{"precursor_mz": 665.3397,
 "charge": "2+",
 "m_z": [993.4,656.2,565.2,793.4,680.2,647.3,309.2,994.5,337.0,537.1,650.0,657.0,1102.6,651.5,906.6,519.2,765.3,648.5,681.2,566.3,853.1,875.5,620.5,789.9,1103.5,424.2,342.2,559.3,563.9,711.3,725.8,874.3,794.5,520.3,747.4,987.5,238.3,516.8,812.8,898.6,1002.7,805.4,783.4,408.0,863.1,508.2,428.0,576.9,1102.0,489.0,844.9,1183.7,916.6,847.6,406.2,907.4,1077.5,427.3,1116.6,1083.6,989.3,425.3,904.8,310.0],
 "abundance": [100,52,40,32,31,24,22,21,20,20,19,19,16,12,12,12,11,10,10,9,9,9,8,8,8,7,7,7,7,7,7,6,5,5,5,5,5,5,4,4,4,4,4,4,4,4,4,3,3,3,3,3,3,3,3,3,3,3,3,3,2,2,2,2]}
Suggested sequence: (+26.02)-FYSLLDPSYAK
Assignment confidence: 85%
Runners-up: none
Modifications: an acetaldehyde adduct on the N-terminus; Monoisotopic mass: 1328.6653 Da; Precursor error: -0.3 ppm; Intensity explained: 61%; Bond coverage: 5 of 10; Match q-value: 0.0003; Source protein: Dolichyl-diphosphooligosaccharide--protein glycosyltransferase subunit STT3A (STT3A, P46977); Residues: 330-340; Species: Homo sapiens; Observed mass: 1328.665 Da; Order taken from the database: F1-Y2, P7-K11
Assignments: 309.2 a2 | 337.0 b2 | 406.2 b3-H2O | 424.2 b3 | 425.3 b3 isotope | 519.2 b4-H2O | 520.3 b4-H2O isotope | 537.1 b4 | 565.2 y5 | 566.3 y5 isotope | 656.2 parent-H2O^2 | 680.2 y6 | 681.2 y6 isotope | 747.4 b6-H2O | 765.3 b6 | 793.4 y7 | 794.5 y7 isotope | 906.6 y8 | 907.4 y8 isotope | 993.4 y9 | 994.5 y9 isotope

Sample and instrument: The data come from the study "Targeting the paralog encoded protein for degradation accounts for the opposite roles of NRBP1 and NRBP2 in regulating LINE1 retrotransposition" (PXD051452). The sample was obtained from Homo sapiens. Recorded for this sample: strain: MCF-7; material: cells; extract: immunoprecipitate, in-gel trypsin digest. Proteins were cut into peptides with trypsin. MS2 resolution: low (0.5 m/z tolerance).